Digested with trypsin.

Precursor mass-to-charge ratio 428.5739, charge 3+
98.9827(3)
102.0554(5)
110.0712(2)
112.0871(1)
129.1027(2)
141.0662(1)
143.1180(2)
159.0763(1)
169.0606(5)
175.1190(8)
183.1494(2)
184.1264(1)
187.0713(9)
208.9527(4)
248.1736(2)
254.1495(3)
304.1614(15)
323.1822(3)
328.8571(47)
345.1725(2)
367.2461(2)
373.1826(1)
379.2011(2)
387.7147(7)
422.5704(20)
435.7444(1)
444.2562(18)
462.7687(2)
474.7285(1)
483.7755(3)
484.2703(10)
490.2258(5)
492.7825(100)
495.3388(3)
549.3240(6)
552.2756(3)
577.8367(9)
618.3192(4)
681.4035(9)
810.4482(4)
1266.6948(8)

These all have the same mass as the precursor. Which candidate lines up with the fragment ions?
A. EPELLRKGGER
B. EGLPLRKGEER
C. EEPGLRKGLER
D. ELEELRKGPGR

Answer: B
b and y ion matches: 3 for A, 10 for B, 4 for C and 2 for D.

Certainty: confident, 99%
Marked peaks: 492.78 (y8++), 328.86 (y8+++), 422.57 (p-H2O+++), 444.26 (y7++), 304.16 (y2), 484.27 (y8-NH3++), 577.84 (y10++), 681.40 (int PLRKGE), 187.07 (b2), 175.12 (y1), 387.71 (y6++), 549.32 (y9++), 169.06 (b2-H2O), 490.23 (y4), 102.06 (a1), 618.32 (y5), 495.34 (int PLRK), 483.78 (y8-H2O++), 379.20 (b4-H2O), 367.25 (int PLR), 112.09 (imm(R-NH3)), 159.08 (a2), 435.74 (y7-NH3++)